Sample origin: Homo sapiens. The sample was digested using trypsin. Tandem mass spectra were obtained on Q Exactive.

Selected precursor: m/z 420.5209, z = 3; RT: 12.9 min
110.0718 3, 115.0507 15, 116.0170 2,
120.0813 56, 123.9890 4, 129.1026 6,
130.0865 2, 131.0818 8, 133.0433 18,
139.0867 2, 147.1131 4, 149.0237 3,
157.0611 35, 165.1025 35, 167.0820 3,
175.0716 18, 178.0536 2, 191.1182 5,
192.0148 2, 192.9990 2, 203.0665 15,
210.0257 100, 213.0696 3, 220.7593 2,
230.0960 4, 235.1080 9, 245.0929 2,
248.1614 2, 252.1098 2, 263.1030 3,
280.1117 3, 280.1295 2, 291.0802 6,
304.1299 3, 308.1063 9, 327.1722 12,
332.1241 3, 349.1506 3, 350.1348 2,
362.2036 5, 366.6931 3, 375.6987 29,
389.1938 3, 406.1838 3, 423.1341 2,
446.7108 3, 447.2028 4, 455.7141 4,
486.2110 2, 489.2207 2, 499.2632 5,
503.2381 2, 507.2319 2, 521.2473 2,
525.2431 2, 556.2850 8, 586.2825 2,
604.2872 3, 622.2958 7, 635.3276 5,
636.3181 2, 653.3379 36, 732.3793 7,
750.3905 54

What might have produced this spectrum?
{"SDFC[Carbamidomethyl]PPGHNTK": "secure, 99%"}

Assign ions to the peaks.
| m/z | ion |
|---|---|
| 110.07 | H immonium |
| 120.08 | F immonium |
| 129.10 | y1-H2O |
| 130.09 | y1-NH3 |
| 133.04 | C(cam) immonium |
| 147.11 | y1 |
| 175.07 | a2 |
| 203.07 | b2 |
| 235.11 | DF-CO internal |
| 248.16 | y2 |
| 252.11 | HN internal |
| 263.10 | DF internal |
| 280.11 | FC[Carbamidomethyl]-CO internal |
| 308.11 | FC[Carbamidomethyl] internal |
| 327.17 | y6++ |
| 332.12 | b3-H2O |
| 350.13 | b3 |
| 362.20 | y3 |
| 366.69 | y7-H2O++ |
| 375.70 | y7++ |
| 389.19 | PPGH internal |
| 406.18 | PGHN internal |
| 423.13 | DFC[Carbamidomethyl] internal |
| 446.71 | y8-H2O++ |
| 447.20 | y8-NH3++ |
| 455.71 | y8++ |
| 499.26 | y4 |
| 503.24 | PPGHN internal |
| 507.23 | PGHNT internal |
| 556.29 | y5 |
| 604.29 | PPGHNT internal |
| 635.33 | y6-H2O |
| 653.34 | y6 |
| 732.38 | y7-H2O |
| 750.39 | y7 |

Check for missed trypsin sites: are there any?
Missed sites: 0.